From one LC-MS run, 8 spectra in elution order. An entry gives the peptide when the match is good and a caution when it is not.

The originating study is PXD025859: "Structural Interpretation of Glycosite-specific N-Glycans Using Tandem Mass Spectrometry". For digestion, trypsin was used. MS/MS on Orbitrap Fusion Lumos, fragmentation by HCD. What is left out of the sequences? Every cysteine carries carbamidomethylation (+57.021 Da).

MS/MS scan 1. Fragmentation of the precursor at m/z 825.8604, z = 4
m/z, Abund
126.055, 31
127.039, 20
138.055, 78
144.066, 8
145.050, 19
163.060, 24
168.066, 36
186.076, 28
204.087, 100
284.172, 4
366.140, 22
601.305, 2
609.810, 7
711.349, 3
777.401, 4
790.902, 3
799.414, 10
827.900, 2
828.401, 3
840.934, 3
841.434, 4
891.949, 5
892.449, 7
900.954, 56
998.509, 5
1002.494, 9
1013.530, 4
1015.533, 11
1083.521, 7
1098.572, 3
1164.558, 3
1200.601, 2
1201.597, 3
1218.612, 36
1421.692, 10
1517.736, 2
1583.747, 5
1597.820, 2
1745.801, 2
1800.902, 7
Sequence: VGN(HexNAc2Hex8)NTVHVHQEVHK (fairly confident)
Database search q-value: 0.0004
Fragment annotation:
oxonium HexNAc fragment: 138.055
oxonium HexNAc fragment: 144.066
oxonium HexNAc-2H2O: 168.066
oxonium HexNAc-H2O: 186.076
oxonium HexNAc: 204.087
y2+: 284.172
oxonium HexHexNAc: 366.140
y6+: 777.401
Y0++: 799.414
Y1++: 900.954
Y2++: 1002.494
y8+: 1013.530
Y3++: 1083.521
Y4++: 1164.558
Y0+: 1597.820
Y1+: 1800.902

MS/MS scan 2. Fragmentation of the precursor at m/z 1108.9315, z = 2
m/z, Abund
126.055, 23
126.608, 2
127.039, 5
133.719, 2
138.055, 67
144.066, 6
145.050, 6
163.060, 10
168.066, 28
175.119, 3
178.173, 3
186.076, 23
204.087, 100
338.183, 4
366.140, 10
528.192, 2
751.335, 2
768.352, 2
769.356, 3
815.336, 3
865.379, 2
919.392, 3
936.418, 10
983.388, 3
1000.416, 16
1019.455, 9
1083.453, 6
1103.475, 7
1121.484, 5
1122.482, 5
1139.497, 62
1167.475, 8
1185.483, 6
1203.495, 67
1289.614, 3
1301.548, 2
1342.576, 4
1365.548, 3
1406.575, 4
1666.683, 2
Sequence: NASNM(ox)EYR plus an N-glycan near 1216 Da; its composition is open (fairly confident)
Fragment annotation:
oxonium HexNAc fragment: 138.055
oxonium HexNAc fragment: 144.066
oxonium HexNAc-2H2O: 168.066
y1+: 175.119
oxonium HexNAc-H2O: 186.076
oxonium HexNAc: 204.087
y2+: 338.183
oxonium HexHexNAc: 366.140
oxonium Hex2HexNAc: 528.192
y6-CH4SO+: 751.335
y6+: 815.336
Y0+: 1000.416
Y1+: 1203.495
Y2+: 1406.575

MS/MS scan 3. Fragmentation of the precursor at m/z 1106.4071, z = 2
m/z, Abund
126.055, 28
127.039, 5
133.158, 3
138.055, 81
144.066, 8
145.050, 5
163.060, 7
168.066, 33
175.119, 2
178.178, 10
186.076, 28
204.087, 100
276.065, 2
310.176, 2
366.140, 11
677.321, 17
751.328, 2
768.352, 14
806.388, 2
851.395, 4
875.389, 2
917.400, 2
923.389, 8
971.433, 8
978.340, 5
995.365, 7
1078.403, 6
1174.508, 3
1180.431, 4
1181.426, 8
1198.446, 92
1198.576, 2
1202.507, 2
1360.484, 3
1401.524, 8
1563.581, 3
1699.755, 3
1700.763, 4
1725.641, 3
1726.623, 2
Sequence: CDMDGQNR plus an N-glycan near 1216 Da; its composition is open (fairly confident)
Fragment annotation:
oxonium HexNAc fragment: 138.055
oxonium HexNAc fragment: 144.066
oxonium HexNAc-2H2O: 168.066
y1+: 175.119
oxonium HexNAc-H2O: 186.076
oxonium HexNAc: 204.087
b2+: 276.065
oxonium HexHexNAc: 366.140
Y0+: 995.365
Y1+: 1198.446
Y2+: 1401.524
Y3+: 1563.581
Y4+: 1725.641

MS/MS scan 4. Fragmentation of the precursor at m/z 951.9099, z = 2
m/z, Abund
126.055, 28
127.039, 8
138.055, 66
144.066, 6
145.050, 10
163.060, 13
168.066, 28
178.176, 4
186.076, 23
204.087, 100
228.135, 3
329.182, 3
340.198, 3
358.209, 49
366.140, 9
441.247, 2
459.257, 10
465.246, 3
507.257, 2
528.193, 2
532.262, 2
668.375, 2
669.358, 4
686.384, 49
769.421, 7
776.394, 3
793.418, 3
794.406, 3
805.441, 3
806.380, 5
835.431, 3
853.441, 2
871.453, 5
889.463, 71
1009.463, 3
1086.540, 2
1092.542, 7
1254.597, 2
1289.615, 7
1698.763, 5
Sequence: N(HexNAc2Hex5)LTPGGK (fairly confident)
Fragment annotation:
oxonium HexNAc fragment: 138.055
oxonium HexNAc fragment: 144.066
oxonium HexNAc-2H2O: 168.066
oxonium HexNAc-H2O: 186.076
oxonium HexNAc: 204.087
b2+: 228.135
b3+: 329.182
y4-H2O+: 340.198
y4+: 358.209
oxonium HexHexNAc: 366.140
y5-H2O+: 441.247
y5+: 459.257
b5-H2O+: 465.246
oxonium Hex2HexNAc: 528.193
Y0+: 686.384
Y1+: 889.463
Y2+: 1092.542
Y3+: 1254.597

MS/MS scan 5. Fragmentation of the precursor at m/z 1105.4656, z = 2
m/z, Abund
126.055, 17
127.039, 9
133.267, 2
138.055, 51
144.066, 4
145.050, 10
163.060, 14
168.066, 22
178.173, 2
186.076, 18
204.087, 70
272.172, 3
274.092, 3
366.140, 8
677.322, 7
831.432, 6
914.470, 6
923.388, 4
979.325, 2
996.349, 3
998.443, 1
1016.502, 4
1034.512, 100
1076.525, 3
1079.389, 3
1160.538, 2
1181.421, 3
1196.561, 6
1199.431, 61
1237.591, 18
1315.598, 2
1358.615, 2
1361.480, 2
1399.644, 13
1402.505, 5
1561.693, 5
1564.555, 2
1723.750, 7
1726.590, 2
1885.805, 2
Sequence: unidentified

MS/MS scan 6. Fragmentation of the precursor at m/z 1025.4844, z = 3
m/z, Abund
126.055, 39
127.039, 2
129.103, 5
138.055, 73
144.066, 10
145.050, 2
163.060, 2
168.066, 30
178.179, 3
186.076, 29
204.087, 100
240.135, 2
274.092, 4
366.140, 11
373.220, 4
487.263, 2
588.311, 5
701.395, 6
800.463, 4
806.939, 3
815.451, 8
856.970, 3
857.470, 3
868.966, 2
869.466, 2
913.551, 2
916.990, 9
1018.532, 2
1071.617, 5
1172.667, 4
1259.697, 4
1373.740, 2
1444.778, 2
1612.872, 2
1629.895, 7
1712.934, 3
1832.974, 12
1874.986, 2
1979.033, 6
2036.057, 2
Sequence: GKAN(HexNAc4Hex3Fuc1)STGTLVITNPTR (fairly confident)
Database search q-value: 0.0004
Fragment annotation:
oxonium HexNAc fragment: 138.055
oxonium HexNAc fragment: 144.066
oxonium HexNAc-2H2O: 168.066
oxonium HexNAc-H2O: 186.076
oxonium HexNAc: 204.087
b3-NH3+: 240.135
oxonium HexHexNAc: 366.140
y3+: 373.220
y4+: 487.263
y5+: 588.311
y6+: 701.395
y7+: 800.463
Y0++: 815.451
y8+: 913.551
Y1++: 916.990
Y2++: 1018.532
y10+: 1071.617
y11+: 1172.667
y12+: 1259.697
y13+: 1373.740
y14+: 1444.778
Y0+: 1629.895
Y1+: 1832.974
Y1+Fuc+: 1979.033
Y2+: 2036.057

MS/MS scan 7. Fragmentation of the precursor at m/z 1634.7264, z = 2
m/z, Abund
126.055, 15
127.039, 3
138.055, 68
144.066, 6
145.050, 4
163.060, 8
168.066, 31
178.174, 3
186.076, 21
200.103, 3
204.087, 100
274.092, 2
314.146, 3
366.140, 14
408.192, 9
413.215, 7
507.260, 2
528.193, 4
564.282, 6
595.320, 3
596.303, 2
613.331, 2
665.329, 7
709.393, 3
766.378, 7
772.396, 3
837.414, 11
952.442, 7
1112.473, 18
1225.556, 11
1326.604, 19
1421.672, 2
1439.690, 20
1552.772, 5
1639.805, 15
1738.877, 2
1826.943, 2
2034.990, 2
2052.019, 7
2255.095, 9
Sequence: AQN(HexNAc2Hex5)VSILTLCDATTGVCTK (fairly confident)
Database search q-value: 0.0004
Fragment annotation:
oxonium HexNAc fragment: 138.055
oxonium HexNAc fragment: 144.066
oxonium HexNAc-2H2O: 168.066
oxonium HexNAc-H2O: 186.076
b2+: 200.103
oxonium HexNAc: 204.087
b3+: 314.146
oxonium HexHexNAc: 366.140
y3+: 408.192
b4+: 413.215
y4+: 507.260
oxonium Hex2HexNAc: 528.193
y5+: 564.282
b6-H2O+: 595.320
b6-NH3+: 596.303
b6+: 613.331
y6+: 665.329
b7-NH3+: 709.393
y7+: 766.378
y8+: 837.414
y9+: 952.442
y10+: 1112.473
y11+: 1225.556
y12+: 1326.604
y13-H2O+: 1421.672
y13+: 1439.690
y14+: 1552.772
y15+: 1639.805
y16+: 1738.877
Y0+: 2052.019
Y1+: 2255.095

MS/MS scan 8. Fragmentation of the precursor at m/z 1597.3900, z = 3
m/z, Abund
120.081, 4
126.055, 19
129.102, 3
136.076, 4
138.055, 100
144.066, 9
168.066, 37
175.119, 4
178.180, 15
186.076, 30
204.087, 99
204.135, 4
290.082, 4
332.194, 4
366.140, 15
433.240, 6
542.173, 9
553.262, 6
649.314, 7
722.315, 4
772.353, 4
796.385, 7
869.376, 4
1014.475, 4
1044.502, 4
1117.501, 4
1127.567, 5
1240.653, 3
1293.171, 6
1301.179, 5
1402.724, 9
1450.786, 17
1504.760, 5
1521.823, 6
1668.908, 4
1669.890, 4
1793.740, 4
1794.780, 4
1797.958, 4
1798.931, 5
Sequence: ATAFNLSVEFAPIILLESHCAAAR, glycosylated (about 2189 Da of glycan, composition uncertain) (fairly confident)
Fragment annotation:
immonium F: 120.081
oxonium HexNAc fragment: 138.055
oxonium HexNAc fragment: 144.066
oxonium HexNAc-2H2O: 168.066
y1+: 175.119
oxonium HexNAc-H2O: 186.076
oxonium HexNAc: 204.087
oxonium HexHexNAc: 366.140
y7+: 772.353
y9+: 1014.475
y10+: 1127.567
y11+: 1240.653
Y0++: 1301.179
Y1++: 1402.724
y13+: 1450.786
y14+: 1521.823
y15+: 1668.908